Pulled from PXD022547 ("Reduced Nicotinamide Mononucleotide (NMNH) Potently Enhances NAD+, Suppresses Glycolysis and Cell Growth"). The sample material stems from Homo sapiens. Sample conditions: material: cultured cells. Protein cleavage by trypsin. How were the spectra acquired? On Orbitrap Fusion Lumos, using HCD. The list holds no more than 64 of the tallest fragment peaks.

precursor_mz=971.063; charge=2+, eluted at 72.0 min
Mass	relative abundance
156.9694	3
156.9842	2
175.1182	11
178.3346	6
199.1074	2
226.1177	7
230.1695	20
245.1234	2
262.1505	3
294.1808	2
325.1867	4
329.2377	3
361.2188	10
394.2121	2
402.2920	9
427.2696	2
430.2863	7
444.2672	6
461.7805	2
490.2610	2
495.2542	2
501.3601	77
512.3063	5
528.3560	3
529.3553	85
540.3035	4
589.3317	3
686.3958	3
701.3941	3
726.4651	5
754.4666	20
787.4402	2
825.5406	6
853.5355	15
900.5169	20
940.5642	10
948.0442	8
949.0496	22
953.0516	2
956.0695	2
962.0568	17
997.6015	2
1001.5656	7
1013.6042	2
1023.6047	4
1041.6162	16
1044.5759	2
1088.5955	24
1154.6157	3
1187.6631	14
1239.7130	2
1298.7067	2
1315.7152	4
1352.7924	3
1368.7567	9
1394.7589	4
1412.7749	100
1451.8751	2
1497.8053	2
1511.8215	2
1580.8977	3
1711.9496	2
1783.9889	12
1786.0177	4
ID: [+229.1629]-K[+72.0211]VPQVSTPTLVEVSR (moderate, 75%); else anything else (very weak, 25%)
Precursor neutral mass: 1940.111 Da
Assignments:
- 175.1182: y1
- 199.1074: int. TP
- 226.1177: int. PQ
- 230.1695: whole tag
- 245.1234: y2-NH3
- 262.1505: y2
- 325.1867: int. VPQ
- 361.2188: y3
- 402.2920: a1
- 430.2863: b1
- 490.2610: y4
- 501.3601: a2
- 512.3063: b7-H2O++
- 529.3553: b2
- 540.3035: int. PTLVE
- 589.3317: y5
- 754.4666: b4
- 825.5406: a5
- 853.5355: b5
- 900.5169: y8
- 940.5642: b6
- 962.0568: parent-H2O++
- 1001.5656: y9
- 1023.6047: b7-H2O
- 1041.6162: b7
- 1088.5955: y10
- 1187.6631: y11
- 1239.7130: b9
- 1298.7067: y12-NH3
- 1315.7152: y12
- 1352.7924: b10
- 1394.7589: y13-H2O
- 1412.7749: y13
- 1451.8751: b11
- 1580.8977: b12